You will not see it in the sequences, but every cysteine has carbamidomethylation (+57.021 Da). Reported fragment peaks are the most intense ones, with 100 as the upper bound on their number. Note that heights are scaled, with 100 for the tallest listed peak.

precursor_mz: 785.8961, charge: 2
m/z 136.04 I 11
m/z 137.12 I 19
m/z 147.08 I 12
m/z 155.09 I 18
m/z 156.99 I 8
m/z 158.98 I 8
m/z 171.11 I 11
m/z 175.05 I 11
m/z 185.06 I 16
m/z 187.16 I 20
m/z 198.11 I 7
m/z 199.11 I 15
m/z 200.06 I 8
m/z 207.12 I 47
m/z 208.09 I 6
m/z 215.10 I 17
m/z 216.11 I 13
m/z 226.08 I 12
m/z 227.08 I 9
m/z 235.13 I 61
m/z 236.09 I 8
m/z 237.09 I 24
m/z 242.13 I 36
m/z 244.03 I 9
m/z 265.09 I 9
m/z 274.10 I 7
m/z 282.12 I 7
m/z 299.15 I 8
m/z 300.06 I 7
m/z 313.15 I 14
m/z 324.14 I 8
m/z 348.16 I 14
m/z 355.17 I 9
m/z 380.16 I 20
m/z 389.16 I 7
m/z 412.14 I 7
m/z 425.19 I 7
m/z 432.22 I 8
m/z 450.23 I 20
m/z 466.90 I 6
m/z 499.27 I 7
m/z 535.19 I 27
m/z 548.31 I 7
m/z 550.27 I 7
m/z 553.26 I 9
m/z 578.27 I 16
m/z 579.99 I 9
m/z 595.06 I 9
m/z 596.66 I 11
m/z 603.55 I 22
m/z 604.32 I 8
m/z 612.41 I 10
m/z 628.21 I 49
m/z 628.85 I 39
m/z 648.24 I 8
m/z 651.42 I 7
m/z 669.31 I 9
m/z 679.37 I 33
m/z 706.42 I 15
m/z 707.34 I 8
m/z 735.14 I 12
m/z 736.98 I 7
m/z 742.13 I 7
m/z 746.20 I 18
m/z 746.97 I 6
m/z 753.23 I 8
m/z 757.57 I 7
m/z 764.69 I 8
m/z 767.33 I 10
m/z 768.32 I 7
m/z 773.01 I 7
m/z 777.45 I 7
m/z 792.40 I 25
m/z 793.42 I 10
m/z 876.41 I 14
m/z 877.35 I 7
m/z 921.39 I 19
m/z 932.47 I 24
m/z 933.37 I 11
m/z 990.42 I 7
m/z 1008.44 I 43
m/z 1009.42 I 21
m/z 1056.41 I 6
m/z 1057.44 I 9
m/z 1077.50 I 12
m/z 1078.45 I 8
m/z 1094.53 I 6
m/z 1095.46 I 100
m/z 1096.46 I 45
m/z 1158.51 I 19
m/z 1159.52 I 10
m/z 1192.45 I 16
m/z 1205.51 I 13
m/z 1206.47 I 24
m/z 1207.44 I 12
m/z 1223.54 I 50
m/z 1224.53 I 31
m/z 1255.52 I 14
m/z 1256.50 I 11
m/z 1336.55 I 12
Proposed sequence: SFIQSSELTQHQR(+10.01) [near certain]
Modifications: a heavy SILAC label on R13 | Calculated monoisotopic mass: 1569.7775 Da | Mass error: +0.1 ppm | Protein's organism: Homo sapiens | Observed mass: 1569.778 Da
Fragment assignments: 1095.46 [y9] | 235.13 [b2] | 1223.54 [y10] | 207.12 [a2] | 1096.46 [y9 isotope] | 1008.44 [y8] | 679.37 [y5] | 1224.53 [y10 isotope] | 535.19 [a5] | 792.40 [y6] | 1009.42 [y8 isotope] | 450.23 [y3] | 921.39 [y7] | 185.06 [y1] | 578.27 [y4] | 313.15 [y2] | 348.16 [b3] | 1205.51 [y10-H2O] | 1077.50 [y9-H2O] | 1336.55 [y11] | 793.42 [y6 isotope] | 612.41 [y10(2+)] | 432.22 [y3-H2O] | 548.31 [y9(2+)] | 990.42 [y8-H2O]

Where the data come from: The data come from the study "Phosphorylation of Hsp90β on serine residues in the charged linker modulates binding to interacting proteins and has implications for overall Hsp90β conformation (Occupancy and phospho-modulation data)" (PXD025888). The sample was sourced from Homo sapiens. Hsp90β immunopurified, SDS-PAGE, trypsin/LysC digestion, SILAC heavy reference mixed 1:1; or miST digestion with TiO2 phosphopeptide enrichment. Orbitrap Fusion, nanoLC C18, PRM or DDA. Measurements were performed with Orbitrap Fusion as the instrument. Fragment m/z values are accurate only to about 0.5.